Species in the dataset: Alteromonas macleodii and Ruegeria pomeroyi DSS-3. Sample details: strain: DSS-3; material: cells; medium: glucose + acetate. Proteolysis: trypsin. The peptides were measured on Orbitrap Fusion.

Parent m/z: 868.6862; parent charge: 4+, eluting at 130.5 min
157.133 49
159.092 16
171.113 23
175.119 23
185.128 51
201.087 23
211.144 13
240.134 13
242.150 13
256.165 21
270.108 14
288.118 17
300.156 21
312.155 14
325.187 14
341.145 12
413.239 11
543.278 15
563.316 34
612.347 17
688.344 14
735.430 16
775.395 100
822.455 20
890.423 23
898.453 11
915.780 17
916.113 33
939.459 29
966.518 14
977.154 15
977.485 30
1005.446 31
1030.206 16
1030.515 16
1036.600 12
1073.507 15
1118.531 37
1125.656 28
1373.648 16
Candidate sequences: {"AIAESALAGGDDDISRLLAAADEKLDDPDLSSTR": "90%"}
Elemental formula: C144H239N41O58
Theoretical neutral mass: 3470.7013 Da
Error: +4.2 ppm
Bonds covered: 12 of 33
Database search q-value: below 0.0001
Protein: Lipoprotein, putative (SPO1320, Q5LTU2)
Residues: 458-491
Organism: Ruegeria pomeroyi
Neutral mass: 3470.716 Da
Order not shown by the fragments: A1-I2, E4-A6, G9-D22, E23-K24, P28-D29, L30-T33
Peak assignments: [(175.119, "y1+"), (563.316, "y5+"), (775.395, "y7+"), (890.423, "y8+"), (1005.446, "y9+"), (1118.531, "y10+"), (688.344, "y12++"), (915.780, "y26+++"), (939.459, "y27+++"), (977.154, "y28+++"), (185.128, "b2+"), (256.165, "b3+"), (543.278, "b6+"), (157.133, "a2+"), (201.087, "internal AE"), (242.150, "internal LAG"), (270.108, "internal AES-H2O"), (288.118, "internal AES"), (916.113, "y26+++ M+1"), (977.485, "y28+++ M+1")]